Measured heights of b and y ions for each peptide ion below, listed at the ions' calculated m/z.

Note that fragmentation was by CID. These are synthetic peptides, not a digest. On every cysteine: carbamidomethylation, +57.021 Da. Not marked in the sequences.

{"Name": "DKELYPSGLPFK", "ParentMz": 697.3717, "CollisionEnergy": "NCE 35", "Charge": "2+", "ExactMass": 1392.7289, "peak_mz": [244.129, 294.181, 373.172, 373.216, 373.690, 391.234, 454.747, 486.256, 502.258, 504.318, 511.289, 550.785, 561.340, 575.811, 624.319, 639.858, 648.372, 649.319, 745.424, 746.372, 833.404, 890.425, 908.488, 1003.509, 1021.572, 1100.562, 1150.614, 1247.631], "RelativeIntensity": [4, 1, 9, 9, 1, 13, 1, 14, 1, 1, 1, 1, 2, 1, 1, 25, 3, 47, 100, 19, 1, 2, 50, 16, 30, 1, 30, 3], "annotation": ["b2", "y2", "b3", "y7^2+", "b6^2+", "y3", "y8^2+", "b4", "b9^2+", "y4", "y9^2+", "b10^2+", "y5", "y10^2+", "b11^2+", "y11^2+", "y6", "b5", "y7", "b6", "b7", "b8", "y8", "b9", "y9", "b10", "y10", "b11"]}

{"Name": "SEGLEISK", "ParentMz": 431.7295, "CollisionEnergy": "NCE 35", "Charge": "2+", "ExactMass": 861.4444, "peak_mz": [147.113, 217.082, 234.145, 274.103, 295.181, 323.692, 347.229, 387.187, 388.213, 476.271, 516.230, 589.356, 629.314, 646.377, 716.346, 775.420], "RelativeIntensity": [1, 35, 4, 3, 1, 1, 3, 4, 1, 9, 1, 4, 2, 100, 1, 1], "annotation": ["y1", "b2", "y2", "b3", "y5^2+", "y6^2+", "y3", "b4", "y7^2+", "y4", "b5", "y5", "b6", "y6", "b7", "y7"]}

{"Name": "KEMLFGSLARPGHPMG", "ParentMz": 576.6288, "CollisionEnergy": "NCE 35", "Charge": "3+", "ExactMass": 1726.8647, "peak_mz": [195.096, 207.080, 221.099, 258.145, 298.136, 304.133, 325.173, 376.187, 389.185, 397.199, 411.706, 441.191, 468.248, 489.260, 498.213, 502.269, 540.274, 567.310, 595.266, 613.809, 615.837, 644.348, 649.338, 670.351, 706.359, 712.877, 735.871, 751.367, 761.403, 793.391, 800.392, 822.404, 826.924, 906.475, 935.488, 977.512, 1022.520, 1079.542, 1133.614, 1226.610, 1287.688, 1339.694], "RelativeIntensity": [1, 1, 1, 1, 1, 21, 1, 1, 2, 1, 1, 1, 1, 2, 1, 8, 9, 21, 6, 9, 1, 1, 2, 4, 1, 100, 24, 2, 2, 1, 43, 3, 1, 1, 1, 1, 1, 2, 1, 1, 1, 1], "annotation": ["b3^2+", "y2", "y4^2+", "b2", "y6^2+", "y3", "b5^2+", "y7^2+", "b3", "b7^2+", "y8^2+", "y4", "y9^2+", "b9^2+", "y5", "b4", "y11^2+", "b10^2+", "y6", "y12^2+", "b11^2+", "b12^2+", "b5", "y13^2+", "b6", "b13^2+", "y14^2+", "y7", "b14^2+", "b7", "y15^2+", "y8", "b15^2+", "b8", "y9", "b9", "y10", "y11", "b10", "y12", "b12", "y13"]}

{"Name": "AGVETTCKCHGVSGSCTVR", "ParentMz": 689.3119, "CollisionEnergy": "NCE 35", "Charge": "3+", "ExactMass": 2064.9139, "peak_mz": [228.134, 268.136, 274.187, 340.163, 357.177, 375.235, 433.213, 458.225, 504.218, 530.254, 535.266, 559.272, 572.747, 601.258, 610.269, 622.298, 650.792, 674.316, 679.319, 694.308, 719.303, 722.819, 754.332, 766.335, 766.351, 804.856, 846.350, 847.398, 855.379, 865.420, 896.874, 919.901, 922.441, 969.435, 997.946, 1007.428, 1059.500, 1144.487, 1219.531, 1300.577], "RelativeIntensity": [2, 2, 1, 1, 6, 2, 2, 2, 3, 15, 8, 5, 21, 49, 13, 9, 31, 38, 23, 1, 2, 4, 26, 86, 86, 40, 11, 4, 100, 22, 1, 72, 49, 4, 4, 4, 4, 3, 1, 1], "annotation": ["b3", "y4^2+", "y2", "y6^2+", "b4", "y3", "y8^2+", "b5", "b9^2+", "y10^2+", "y4", "b6", "b10^2+", "b11^2+", "y11^2+", "y5", "b12^2+", "y12^2+", "y6", "b13^2+", "b7", "b14^2+", "y13^2+", "b15^2+", "y7", "y14^2+", "b16^2+", "b8", "y15^2+", "y8", "b17^2+", "y16^2+", "y9", "y17^2+", "y18^2+", "b9", "y10", "b10", "y11", "b12"]}

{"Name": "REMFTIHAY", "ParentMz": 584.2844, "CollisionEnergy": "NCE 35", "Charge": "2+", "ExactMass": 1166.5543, "peak_mz": [182.081, 252.134, 253.118, 282.634, 286.151, 333.157, 376.192, 389.699, 390.177, 417.191, 441.713, 458.229, 493.747, 503.261, 506.234, 564.260, 604.309, 665.308, 751.377, 778.392, 882.418, 915.451, 986.488, 1011.460], "RelativeIntensity": [1, 1, 3, 1, 1, 1, 1, 1, 9, 1, 1, 100, 71, 3, 1, 2, 1, 5, 2, 58, 1, 7, 1, 1], "annotation": ["y1", "y4^2+", "y2", "b4^2+", "b2", "b5^2+", "y6^2+", "b6^2+", "y3", "b3", "y7^2+", "b7^2+", "b8^2+", "y4", "y8^2+", "b4", "y5", "b5", "y6", "b6", "y7", "b7", "b8", "y8"]}

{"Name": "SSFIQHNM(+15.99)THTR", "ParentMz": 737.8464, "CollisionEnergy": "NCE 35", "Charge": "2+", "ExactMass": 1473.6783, "peak_mz": [276.167, 322.140, 413.226, 435.224, 456.709, 514.273, 563.282, 577.280, 600.267, 661.309, 694.330, 700.341, 775.352, 814.384, 912.410, 961.420, 1040.469, 1062.467, 1153.553, 1199.526], "RelativeIntensity": [6, 11, 13, 16, 11, 12, 17, 47, 21, 42, 82, 60, 32, 16, 100, 8, 62, 10, 2, 7], "annotation": ["y2", "b3", "y3", "b4", "y7^2+", "y4", "b5", "y9^2+", "b10^2+", "y5", "y11^2+", "b6", "y6", "b7", "y7", "b8", "y8", "b9", "y9", "b10"]}

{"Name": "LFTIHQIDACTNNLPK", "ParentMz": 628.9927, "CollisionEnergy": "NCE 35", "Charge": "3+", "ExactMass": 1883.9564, "peak_mz": [179.128, 236.150, 244.166, 261.160, 293.171, 343.695, 357.250, 362.207, 423.711, 427.250, 459.229, 471.293, 484.764, 516.743, 520.282, 573.285, 585.336, 600.298, 612.350, 686.383, 705.843, 707.843, 740.409, 762.385, 764.864, 812.909, 821.406, 846.414, 853.493, 869.933, 886.443, 917.451, 968.520, 1032.478, 1039.557, 1145.562, 1199.588, 1273.620, 1300.635, 1410.679, 1528.721], "RelativeIntensity": [1, 1, 12, 5, 1, 1, 2, 2, 5, 2, 5, 1, 4, 3, 7, 2, 10, 8, 5, 14, 7, 1, 2, 7, 3, 100, 37, 9, 6, 2, 8, 6, 4, 5, 3, 1, 1, 1, 1, 1, 1], "annotation": ["y3^2+", "y4^2+", "y2", "b2", "y5^2+", "y6^2+", "y3", "b3", "y7^2+", "b7^2+", "y8^2+", "y4", "b8^2+", "y9^2+", "b9^2+", "y10^2+", "y5", "b10^2+", "b5", "y6", "y12^2+", "b12^2+", "b6", "y13^2+", "b13^2+", "y14^2+", "b14^2+", "y7", "b7", "b15^2+", "y15^2+", "y8", "b8", "y9", "b9", "y10", "b10", "y11", "b11", "y12", "b13"]}